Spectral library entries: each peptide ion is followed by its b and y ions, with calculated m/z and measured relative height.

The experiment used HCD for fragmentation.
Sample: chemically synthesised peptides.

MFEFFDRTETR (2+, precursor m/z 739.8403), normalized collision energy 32
175.119 26 y1
276.167 100 y2
279.116 26 b2
331.683 56 y5²⁺
389.196 1 y6²⁺
405.209 2 y3
408.159 20 b3
462.730 2 y7²⁺
506.257 9 y4
536.265 34 y8²⁺
555.227 5 b4
600.786 6 y9²⁺
662.358 13 y5
674.320 7 y10²⁺
777.385 1 y6
817.323 3 b6
973.424 3 b7
1074.471 2 b8
1200.564 1 y9
1203.514 39 b9
1304.562 6 b10

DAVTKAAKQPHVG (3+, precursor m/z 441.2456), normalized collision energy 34
175.108 25 y2
187.071 85 b2
258.145 3 b5²⁺
286.140 12 b3
312.167 34 y3
333.190 3 y6²⁺
368.709 3 y7²⁺
387.187 7 b4
393.229 1 b8²⁺
404.227 8 y8²⁺
409.219 100 y4
457.259 2 b9²⁺
468.275 56 y9²⁺
515.282 2 b5
518.799 98 y10²⁺
537.278 12 y5
568.333 63 y11²⁺
574.315 14 b11²⁺
586.320 6 b6
603.851 7 y12²⁺
657.357 4 b7
665.373 15 y6
736.410 25 y7
785.452 2 b8
807.447 50 y8
935.542 8 y9
1036.590 2 y10

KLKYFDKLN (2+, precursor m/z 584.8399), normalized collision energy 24
133.061 19 y1
242.186 18 b2
246.145 15 y2
370.281 12 b3
374.240 7 y3
398.224 1 b6²⁺
462.271 8 b7²⁺
464.250 23 y7²⁺
489.267 6 y4
518.813 100 b8²⁺
520.792 14 y8²⁺
533.345 5 b4
636.335 10 y5
680.413 3 b5
795.440 14 b6
799.398 24 y6
923.535 12 b7
927.493 22 y7
1036.619 5 b8
1040.578 12 y8

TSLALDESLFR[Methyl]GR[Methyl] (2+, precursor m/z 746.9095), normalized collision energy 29
189.087 4 b2
189.135 8 y1
246.156 3 y2
302.171 13 b3
373.208 13 b4
382.232 15 y6²⁺
446.754 100 y7²⁺
504.267 4 y8²⁺
596.328 5 y10²⁺
601.319 3 b6
652.870 4 y11²⁺
696.386 4 y12²⁺
763.457 4 y6
892.500 3 y7
1007.527 3 y8
1304.684 9 b12

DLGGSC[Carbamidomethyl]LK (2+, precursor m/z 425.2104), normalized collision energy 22
147.113 2 y1
229.118 26 b2
286.140 2 b3
367.697 4 y7²⁺
507.260 2 y4
564.281 8 y5
621.302 100 y6

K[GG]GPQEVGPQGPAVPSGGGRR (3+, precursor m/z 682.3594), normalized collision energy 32
175.119 9 y1
300.167 16 b2
343.688 56 y7²⁺
393.222 5 y8²⁺
477.267 7 y10²⁺
505.778 12 y11²⁺
525.278 7 b4
618.334 16 y13²⁺
646.845 62 y14²⁺
654.321 6 b5
686.369 24 y7
696.379 45 y15²⁺
753.389 11 b6
760.900 34 y16²⁺
810.410 5 b7
824.929 10 y17²⁺
873.456 100 y18²⁺
901.966 79 y19²⁺
1092.543 4 b10
1359.702 6 b13